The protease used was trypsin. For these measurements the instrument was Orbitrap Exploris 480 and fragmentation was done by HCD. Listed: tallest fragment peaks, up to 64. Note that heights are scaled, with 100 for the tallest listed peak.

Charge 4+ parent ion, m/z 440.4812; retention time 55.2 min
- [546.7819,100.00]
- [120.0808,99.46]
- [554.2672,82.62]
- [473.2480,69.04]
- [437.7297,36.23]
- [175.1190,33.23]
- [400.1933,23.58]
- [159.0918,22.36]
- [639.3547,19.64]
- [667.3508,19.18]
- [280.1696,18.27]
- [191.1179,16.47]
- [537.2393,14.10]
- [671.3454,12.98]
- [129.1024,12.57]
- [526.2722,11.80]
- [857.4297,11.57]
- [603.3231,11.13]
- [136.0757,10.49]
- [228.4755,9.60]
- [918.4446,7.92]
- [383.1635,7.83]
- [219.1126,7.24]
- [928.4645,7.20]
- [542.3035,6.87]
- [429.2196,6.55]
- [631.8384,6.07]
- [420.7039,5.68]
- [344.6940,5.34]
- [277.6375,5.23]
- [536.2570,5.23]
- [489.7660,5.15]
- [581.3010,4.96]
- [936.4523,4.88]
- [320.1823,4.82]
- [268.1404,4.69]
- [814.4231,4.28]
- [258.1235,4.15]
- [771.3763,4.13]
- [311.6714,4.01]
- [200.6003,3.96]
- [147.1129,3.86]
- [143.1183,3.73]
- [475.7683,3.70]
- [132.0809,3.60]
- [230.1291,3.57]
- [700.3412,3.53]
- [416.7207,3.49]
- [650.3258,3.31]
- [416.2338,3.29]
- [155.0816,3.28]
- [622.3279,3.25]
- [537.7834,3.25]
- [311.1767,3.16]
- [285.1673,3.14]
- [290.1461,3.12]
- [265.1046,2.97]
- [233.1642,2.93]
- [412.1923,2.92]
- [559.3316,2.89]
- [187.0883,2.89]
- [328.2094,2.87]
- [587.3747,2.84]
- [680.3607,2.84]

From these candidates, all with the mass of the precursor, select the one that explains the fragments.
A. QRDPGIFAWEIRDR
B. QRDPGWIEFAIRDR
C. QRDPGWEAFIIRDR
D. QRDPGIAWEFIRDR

(A)

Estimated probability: 99%
Peak annotations: y8++ 546.7819, imm. F 120.0808, b5 554.2672, y7++ 473.2480, y6++ 437.7297, y1 175.1190, b3 400.1933, imm. W 159.0918, a6 639.3547, b6 667.3508, y4++ 280.1696, internal-FA-CO 191.1179, b5-NH3 537.2393, y5-NH3 671.3454, a5 526.2722, y6-NH3 857.4297, y9++ 603.3231, b3-NH3 383.1635, internal-FA 219.1126, y7-NH3 928.4645, y4-NH3 542.3035, y3-NH3 429.2196, y10++ 631.8384, y5++ 344.6940, b5++ 277.6375, b5-H2O 536.2570, b2-NH3 268.1404, b7 814.4231, internal-AW 258.1235, b3++ 200.6003, y5+++ 230.1291, b6-NH3 650.3258, internal-PG 155.0816, b2 285.1673, y2 290.1461, y4 559.3316, y11++ 680.3607